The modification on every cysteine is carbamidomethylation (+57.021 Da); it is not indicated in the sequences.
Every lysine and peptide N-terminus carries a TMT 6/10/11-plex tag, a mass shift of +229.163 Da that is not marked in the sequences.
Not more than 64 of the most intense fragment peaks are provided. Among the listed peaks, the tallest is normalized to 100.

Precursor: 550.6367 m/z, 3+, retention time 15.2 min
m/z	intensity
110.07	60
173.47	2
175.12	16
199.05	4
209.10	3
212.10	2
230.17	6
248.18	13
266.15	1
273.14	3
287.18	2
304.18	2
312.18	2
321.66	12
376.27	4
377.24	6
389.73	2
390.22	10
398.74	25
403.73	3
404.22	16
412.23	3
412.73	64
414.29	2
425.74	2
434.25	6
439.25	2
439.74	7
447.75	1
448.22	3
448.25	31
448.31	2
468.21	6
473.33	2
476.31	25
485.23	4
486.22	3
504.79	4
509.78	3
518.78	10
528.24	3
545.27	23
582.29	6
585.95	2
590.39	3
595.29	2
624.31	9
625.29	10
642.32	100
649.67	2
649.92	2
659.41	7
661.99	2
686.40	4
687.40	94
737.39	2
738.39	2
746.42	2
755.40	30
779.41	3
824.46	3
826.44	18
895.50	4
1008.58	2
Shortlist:
- FVPNHALPPASDR: secure, 99%
Elemental formula: C72[13C]4H117N20[15N]O20 | Monoisotopic mass: 1648.8888 Da | Matched intensity: 82% | Cleavages seen: 9 of 12 | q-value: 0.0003 | Taxon: Chaetomium thermophilum | Precursor neutral mass: 1648.888 Da
Peak labels: 110.07 (imm H) | 175.12 (y1+) | 209.10 (internal-HA) | 212.10 (internal-PN) | 230.17 (whole tag) | 266.15 (internal-PPA) | 273.14 (y5++) | 321.66 (y6++) | 377.24 (b1+) | 403.73 (b5-H2O++) | 404.22 (b5-NH3++) | 412.73 (b5++) | 439.25 (b6-H2O++) | 439.74 (b6-NH3++) | 448.22 (y4+) | 448.25 (b6++) | 448.31 (a2+) | 468.21 (internal-PPASD) | 476.31 (b2+) | 504.79 (b7++) | 528.24 (y5-NH3+) | 545.27 (y5+) | 624.31 (y6-H2O+) | 625.29 (y6-NH3+) | 642.32 (y6+) | 659.41 (a4+) | 687.40 (b4+) | 737.39 (y7-H2O+) | 738.39 (b12++) | 755.40 (y7+) | 824.46 (b5+) | 826.44 (y8+) | 895.50 (b6+) | 1008.58 (b7+)

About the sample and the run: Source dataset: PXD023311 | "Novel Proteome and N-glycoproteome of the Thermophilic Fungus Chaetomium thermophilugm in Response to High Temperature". The sample was prepared from Thermochaetoides thermophila. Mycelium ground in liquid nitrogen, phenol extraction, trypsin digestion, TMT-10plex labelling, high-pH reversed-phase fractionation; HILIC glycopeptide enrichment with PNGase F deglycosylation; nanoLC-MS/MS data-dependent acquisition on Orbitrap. Conditions of this sample: strain: CGMCC 3.17990; material: mycelium; medium: CCM medium; time: 3 days growth; temperature: 30, 50 and 55 °C mixed in one TMT set; fraction: 12. The protein sample was treated with trypsin for digestion. Instrument = Q Exactive Plus; fragmentation = HCD.